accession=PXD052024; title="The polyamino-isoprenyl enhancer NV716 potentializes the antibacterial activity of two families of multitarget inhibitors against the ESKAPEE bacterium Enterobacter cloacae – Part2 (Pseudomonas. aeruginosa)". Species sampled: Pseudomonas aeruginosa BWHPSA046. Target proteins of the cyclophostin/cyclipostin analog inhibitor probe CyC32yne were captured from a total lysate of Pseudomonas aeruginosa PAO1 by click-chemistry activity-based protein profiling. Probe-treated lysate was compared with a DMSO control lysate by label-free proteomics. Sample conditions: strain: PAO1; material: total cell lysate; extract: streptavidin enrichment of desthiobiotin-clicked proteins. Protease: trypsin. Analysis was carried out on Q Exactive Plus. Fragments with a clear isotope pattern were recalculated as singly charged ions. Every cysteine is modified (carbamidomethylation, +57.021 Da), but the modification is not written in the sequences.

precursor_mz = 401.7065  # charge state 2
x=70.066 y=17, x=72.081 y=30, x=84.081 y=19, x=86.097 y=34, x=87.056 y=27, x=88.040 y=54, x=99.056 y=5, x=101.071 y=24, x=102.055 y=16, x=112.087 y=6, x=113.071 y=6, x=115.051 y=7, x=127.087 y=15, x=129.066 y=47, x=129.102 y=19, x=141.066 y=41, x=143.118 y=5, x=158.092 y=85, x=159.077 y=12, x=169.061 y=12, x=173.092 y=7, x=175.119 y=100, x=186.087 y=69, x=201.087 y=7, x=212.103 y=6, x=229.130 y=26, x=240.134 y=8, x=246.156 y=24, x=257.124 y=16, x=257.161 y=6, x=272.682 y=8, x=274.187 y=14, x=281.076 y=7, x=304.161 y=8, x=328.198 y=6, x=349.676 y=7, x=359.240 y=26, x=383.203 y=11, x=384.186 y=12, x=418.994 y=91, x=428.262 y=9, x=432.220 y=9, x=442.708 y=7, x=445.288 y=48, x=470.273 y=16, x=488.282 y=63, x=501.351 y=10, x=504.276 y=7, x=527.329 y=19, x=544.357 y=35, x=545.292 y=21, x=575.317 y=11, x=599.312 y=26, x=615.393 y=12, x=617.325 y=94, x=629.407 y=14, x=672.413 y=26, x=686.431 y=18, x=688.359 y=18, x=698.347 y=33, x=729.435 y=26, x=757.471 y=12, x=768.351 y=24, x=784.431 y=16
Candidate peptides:
* NAEEIAR - toss-up, 50%
* NAEELAR - toss-up, 50%
Neutral mass: 801.398 Da
Assignments for the first candidate:
m/z 86.097: imm(L/I)
m/z 87.056: a1
m/z 102.055: imm(E)
m/z 112.087: imm(R-NH3)
m/z 158.092: a2
m/z 169.061: b2-NH3
m/z 173.092: int. AE-CO
m/z 175.119: y1
m/z 186.087: b2
m/z 201.087: int. AE
m/z 229.130: y2-NH3
m/z 246.156: y2
m/z 359.240: y3
m/z 470.273: y4-H2O
m/z 488.282: y4
m/z 599.312: y5-H2O
m/z 617.325: y5
m/z 688.359: y6